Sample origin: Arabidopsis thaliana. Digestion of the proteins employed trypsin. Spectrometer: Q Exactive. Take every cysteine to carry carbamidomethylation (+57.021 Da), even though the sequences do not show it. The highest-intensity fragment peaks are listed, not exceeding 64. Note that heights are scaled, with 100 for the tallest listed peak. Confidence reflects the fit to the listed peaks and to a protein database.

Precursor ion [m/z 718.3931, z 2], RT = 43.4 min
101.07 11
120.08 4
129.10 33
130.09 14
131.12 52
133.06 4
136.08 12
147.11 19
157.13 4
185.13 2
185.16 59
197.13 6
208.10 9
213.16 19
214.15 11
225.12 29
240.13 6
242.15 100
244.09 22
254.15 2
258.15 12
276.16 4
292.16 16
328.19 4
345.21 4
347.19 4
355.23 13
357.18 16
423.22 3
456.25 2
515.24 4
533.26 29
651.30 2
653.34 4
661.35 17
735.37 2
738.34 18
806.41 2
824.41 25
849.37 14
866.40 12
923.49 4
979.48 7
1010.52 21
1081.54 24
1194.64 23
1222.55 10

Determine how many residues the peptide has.
Length: 13 residues.

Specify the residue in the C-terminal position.
Lysine, i.e. K.

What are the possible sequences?
LQLASVYKGEAEK [99%]

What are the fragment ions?
immonium Q	101.07
y1-H2O	129.10
y1-NH3	130.09
immonium Y	136.08
y1	147.11
internal-LA-CO	157.13
internal-LA	185.13
a2	214.15
b2-NH3	225.12
b2	242.15
y2-H2O	258.15
y2	276.16
internal-YK	292.16
y3	347.19
b3	355.23
y5-H2O	515.24
y5	533.26
y12-NH3++	653.34
y6	661.35
y7-H2O	806.41
y7	824.41
y8	923.49
y9	1010.52
y10	1081.54
y11	1194.64
Probably co-isolated: VIDQIQSNNFEK, charge 2, m/z 717.86; its peaks: b2 213.16, b3 328.19, y3 423.22, y7 866.40, y8 979.48